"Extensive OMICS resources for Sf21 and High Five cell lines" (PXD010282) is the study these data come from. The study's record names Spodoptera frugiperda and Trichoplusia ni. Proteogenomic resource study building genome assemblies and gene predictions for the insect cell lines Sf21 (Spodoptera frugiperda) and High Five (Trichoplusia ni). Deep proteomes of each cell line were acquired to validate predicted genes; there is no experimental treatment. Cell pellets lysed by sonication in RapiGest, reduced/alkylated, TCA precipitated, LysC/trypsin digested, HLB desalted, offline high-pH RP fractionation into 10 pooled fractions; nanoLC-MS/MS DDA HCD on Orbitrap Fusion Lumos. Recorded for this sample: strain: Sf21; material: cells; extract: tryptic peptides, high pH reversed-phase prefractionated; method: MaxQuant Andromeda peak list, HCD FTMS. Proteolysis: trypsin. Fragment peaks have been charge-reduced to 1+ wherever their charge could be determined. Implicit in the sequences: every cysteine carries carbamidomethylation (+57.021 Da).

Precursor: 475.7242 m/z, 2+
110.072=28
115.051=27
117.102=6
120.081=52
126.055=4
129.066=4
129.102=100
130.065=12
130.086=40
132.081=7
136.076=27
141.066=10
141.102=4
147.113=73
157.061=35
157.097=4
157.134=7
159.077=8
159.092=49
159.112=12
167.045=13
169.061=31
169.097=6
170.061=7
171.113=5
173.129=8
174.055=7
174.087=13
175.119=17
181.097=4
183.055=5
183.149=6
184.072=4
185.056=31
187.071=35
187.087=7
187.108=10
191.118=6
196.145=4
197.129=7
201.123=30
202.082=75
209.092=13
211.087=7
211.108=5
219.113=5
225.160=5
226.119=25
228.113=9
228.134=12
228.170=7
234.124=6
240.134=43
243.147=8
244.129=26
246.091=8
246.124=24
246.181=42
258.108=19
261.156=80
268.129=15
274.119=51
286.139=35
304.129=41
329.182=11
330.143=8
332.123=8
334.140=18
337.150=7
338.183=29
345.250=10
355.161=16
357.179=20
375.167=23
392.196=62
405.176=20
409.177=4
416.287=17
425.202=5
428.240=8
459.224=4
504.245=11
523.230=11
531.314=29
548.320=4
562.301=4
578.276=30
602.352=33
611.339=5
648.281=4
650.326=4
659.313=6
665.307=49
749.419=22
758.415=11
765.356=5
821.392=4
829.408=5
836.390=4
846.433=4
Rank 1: EGVSWMNK
Confidence in the match: 99%
Molecular formula: C41H63N11O13S
Intensity explained: 37%
Backbone bonds with an ion: 7 of 7
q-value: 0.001
Precursor neutral mass: 949.434 Da
Order taken from the database: none
Identified fragments:
y1: 147.113
y2: 261.156
y3: 392.196
y4: 578.276
y5: 665.307
y7: 821.392
b2: 187.071
b3: 286.139
y1-H2O: 129.102
y1-NH3: 130.086
y2-H2O: 243.147
y2-NH3: 244.129
y3-NH3: 375.167
y5-NH3: 648.281
b2-H2O: 169.061
b3-H2O: 268.129
b4-H2O: 355.161
a2: 159.077
imm. W: 159.092